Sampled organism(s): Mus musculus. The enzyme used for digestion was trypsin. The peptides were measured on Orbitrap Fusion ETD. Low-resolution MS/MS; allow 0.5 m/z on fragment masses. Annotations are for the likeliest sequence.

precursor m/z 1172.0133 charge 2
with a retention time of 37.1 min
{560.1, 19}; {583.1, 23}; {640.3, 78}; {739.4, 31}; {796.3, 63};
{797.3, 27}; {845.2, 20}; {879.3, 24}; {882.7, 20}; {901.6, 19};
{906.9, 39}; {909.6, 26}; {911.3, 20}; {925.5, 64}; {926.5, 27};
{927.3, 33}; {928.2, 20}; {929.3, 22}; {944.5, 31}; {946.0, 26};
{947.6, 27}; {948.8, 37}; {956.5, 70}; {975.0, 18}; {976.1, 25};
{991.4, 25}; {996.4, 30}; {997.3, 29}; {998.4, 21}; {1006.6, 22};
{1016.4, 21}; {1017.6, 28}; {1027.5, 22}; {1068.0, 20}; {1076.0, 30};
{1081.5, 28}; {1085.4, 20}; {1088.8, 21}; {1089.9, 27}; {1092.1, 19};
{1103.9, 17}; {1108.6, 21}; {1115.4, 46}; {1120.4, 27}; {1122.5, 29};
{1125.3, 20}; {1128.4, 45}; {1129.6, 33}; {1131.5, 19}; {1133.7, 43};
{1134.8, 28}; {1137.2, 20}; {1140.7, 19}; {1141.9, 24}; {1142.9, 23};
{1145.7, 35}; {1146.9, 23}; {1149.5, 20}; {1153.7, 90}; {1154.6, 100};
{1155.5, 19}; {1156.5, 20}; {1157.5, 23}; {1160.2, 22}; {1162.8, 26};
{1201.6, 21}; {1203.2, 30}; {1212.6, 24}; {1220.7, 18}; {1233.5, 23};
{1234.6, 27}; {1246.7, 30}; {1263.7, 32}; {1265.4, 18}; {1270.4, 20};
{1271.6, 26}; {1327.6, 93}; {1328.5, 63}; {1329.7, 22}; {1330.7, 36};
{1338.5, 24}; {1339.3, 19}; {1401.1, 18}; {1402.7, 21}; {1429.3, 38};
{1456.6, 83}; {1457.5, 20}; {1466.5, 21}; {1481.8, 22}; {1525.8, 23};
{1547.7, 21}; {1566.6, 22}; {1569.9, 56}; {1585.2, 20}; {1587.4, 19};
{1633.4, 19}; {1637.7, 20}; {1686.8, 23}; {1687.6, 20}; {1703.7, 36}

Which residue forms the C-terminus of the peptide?
Arginine (R).

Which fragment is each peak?
583.1 = y4, 640.3 = y5, 739.4 = y6, 796.3 = y7, 925.5 = y8, 996.4 = y9, 1156.5 = y10, 1327.6 = y12, 1456.6 = y13, 1569.9 = y14, 1016.4 = b8, 1547.7 = b13, 1703.7 = b15, 797.3 = y7 isotope, 926.5 = y8 isotope, 1328.5 = y12 isotope, 1457.5 = y13 isotope

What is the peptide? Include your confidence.
EKLNEC(+57.02)LEGNC(+57.02)AEGVGMNYR, 0.99

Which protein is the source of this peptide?
Prothrombin (F2, P00735, Bos taurus), residues 99 to 118.

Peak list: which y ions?
y4, y5, y6, y7, y8, y9, y10, y12, y13 and y14.